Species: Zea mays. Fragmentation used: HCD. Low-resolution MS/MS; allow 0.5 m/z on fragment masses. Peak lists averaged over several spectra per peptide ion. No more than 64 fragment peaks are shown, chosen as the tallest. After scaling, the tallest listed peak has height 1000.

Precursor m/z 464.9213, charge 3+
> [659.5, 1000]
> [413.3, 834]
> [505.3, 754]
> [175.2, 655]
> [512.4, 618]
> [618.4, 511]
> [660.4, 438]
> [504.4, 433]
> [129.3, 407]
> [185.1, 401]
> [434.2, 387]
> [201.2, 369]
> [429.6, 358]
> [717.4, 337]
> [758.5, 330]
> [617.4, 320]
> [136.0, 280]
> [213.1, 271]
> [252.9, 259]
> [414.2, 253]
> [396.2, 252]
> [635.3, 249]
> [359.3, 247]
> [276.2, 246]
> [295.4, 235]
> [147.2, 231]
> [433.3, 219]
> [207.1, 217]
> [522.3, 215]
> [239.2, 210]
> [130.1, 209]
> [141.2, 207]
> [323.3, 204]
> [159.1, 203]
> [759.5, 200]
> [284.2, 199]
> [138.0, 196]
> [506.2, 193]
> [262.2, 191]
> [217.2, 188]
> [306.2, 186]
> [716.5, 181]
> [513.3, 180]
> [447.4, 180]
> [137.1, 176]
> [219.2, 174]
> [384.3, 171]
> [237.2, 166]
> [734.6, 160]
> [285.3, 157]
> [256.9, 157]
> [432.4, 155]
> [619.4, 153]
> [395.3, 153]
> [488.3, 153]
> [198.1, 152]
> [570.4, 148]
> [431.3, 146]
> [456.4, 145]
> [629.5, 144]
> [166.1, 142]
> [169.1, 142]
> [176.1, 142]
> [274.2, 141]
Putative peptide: QGHQALVFVHTR
P(correct): 99%
Other possibilities: n/a
PTMs: none
Formula: C62H97N21O16
Bonds covered: 8 of 11
Stretches of unproven order: Q1-H3, Q4-A5
Peak labels:
y1	175.2
y2	276.2
y3	413.3
y4	512.4
y4 2+	256.9
y5	659.5
y6	758.5
b3	323.3
b5	522.3
b6	635.3
y3-H2O	395.3
y3-NH3	396.2
b2-NH3	169.1
b4-NH3	434.2
b5-NH3	505.3
b7-H2O	716.5
y3 13C	414.2
b5-NH3 13C	506.2
y4 13C	513.3
y5 13C	660.4
y6 13C	759.5